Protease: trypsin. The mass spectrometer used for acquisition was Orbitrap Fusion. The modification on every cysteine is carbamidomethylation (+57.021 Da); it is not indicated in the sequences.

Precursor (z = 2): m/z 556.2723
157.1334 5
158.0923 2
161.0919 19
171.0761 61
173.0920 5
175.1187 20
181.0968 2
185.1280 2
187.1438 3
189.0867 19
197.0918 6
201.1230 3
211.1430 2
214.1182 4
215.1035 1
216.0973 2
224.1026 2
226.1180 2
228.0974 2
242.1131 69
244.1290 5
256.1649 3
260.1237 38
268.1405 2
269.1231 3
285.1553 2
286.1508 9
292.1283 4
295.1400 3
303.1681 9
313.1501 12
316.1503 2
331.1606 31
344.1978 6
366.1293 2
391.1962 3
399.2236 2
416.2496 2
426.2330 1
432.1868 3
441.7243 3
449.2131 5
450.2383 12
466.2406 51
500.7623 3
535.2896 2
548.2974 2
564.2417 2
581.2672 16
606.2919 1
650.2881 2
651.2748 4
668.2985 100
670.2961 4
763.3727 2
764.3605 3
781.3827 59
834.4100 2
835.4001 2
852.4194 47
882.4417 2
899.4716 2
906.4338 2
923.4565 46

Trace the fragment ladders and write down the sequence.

Precursor m/z = 556.2723, charge = 2+, neutral mass = 1110.530 Da.

y ladder from the C-terminus, baseline water + proton = 19.018:
y1 175.1187: +156.1009 = R
y3 466.2406: +291.1219 = a gap that fits Q + Y (order open)
y4 581.2672: +115.0266 = D
y5 668.2985: +87.0313 = S
y6 781.3827: +113.0842 = L/I
y7 852.4194: +71.0367 = A
y8 923.4565: +71.0371 = A
From the final y ion to the full peptide (MH+): 188.08 = a gap that fits G + M, or S + T (order open)

For the b series, read from the N-terminus and start from a proton (1.007):
b2 189.0867: +188.0794 = a gap that fits G + M, or S + T (order open)
b3 260.1237: +71.0370 = A
b4 331.1606: +71.0369 = A

Putting the steps together: [gap 188.0794]AALSD[gap 291.1219]R. This is not a full sequence. Leu and Ile weigh the same, so both are written L.

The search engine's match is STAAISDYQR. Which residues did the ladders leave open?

ST weighs 188.080, for the gap of 188.0794.
YQ weighs 291.122, for the gap of 291.1219.
The whole peptide comes to 1110.531 Da, against 1110.530 measured.

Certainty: 99%
Peak assignments:
175.1187: y1
466.2406: y3
581.2672: y4
668.2985: y5
781.3827: y6
391.1962: y6²⁺
852.4194: y7
923.4565: y8
189.0867: b2
260.1237: b3
331.1606: b4
158.0923: y1-NH3
286.1508: y2-NH3
449.2131: y3-NH3
564.2417: y4-NH3
650.2881: y5-H2O
651.2748: y5-NH3
763.3727: y6-H2O
764.3605: y6-NH3
834.4100: y7-H2O
835.4001: y7-NH3
906.4338: y8-NH3
171.0761: b2-H2O
242.1131: b3-H2O
313.1501: b4-H2O
426.2330: b5-H2O
161.0919: a2
303.1681: a4
157.1334: internal AI-CO
173.0920: internal TA
185.1280: internal AI
201.1230: internal IS
226.1180: internal TAA-H2O
244.1290: internal TAA
256.1649: internal AAI
292.1283: internal YQ
316.1503: internal ISD
366.1293: internal SDY